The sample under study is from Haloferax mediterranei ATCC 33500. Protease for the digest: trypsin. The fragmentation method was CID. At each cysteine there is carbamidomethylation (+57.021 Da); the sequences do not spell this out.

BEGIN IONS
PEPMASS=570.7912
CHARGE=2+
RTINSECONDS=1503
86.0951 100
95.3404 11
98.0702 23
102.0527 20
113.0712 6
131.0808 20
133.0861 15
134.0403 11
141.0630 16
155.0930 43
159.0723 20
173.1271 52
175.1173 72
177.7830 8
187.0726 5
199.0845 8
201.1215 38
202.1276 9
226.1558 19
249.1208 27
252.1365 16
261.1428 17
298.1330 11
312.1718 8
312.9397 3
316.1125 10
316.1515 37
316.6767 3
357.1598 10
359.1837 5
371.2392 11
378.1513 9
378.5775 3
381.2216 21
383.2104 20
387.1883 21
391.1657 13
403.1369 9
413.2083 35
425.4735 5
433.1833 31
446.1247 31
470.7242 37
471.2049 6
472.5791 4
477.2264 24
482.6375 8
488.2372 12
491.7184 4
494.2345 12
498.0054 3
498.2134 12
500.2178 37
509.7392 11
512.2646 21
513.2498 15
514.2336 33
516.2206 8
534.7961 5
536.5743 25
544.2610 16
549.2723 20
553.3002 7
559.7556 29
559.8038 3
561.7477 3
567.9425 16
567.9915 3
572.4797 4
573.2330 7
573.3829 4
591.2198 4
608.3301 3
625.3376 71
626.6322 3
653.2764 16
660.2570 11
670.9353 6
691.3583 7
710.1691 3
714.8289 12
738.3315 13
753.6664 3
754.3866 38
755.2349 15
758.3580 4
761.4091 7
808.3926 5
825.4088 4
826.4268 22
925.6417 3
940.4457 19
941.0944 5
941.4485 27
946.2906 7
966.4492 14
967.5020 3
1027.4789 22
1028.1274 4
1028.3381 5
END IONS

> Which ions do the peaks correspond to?
mz,ion
86.0951,immonium L/I
175.1173,y1
625.3376,y5
173.1271,a2
754.3866,y6
201.1215,b2
316.1515,b3
470.7242,y8(2+)
413.2083,y7(2+)
514.2336,y9(2+)
1027.4789,y9
512.2646,y4
387.1883,b4
102.0527,immonium E
383.2104,y3
940.4457,y8
966.4492,b9
498.2134,b5-H2O
494.2345,y4-H2O
298.1330,b3-H2O
316.1125,internal DAE
312.1718,y2
516.2206,b5
808.3926,y7-NH3
758.3580,b7
825.4088,y7

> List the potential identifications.
1. LSDAELEAHR (prob. 0.99)

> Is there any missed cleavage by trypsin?
Zero.

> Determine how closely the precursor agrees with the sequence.
Calculated m/z 570.7858 implies an error of +9.4 ppm.

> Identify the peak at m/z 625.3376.
m/z 625.3376 corresponds to y5, i.e. the last 5 residues (LEAHR), charge 1+.

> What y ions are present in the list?
y1, y2, y3, y4, y5, y6, y7, y8 and y9.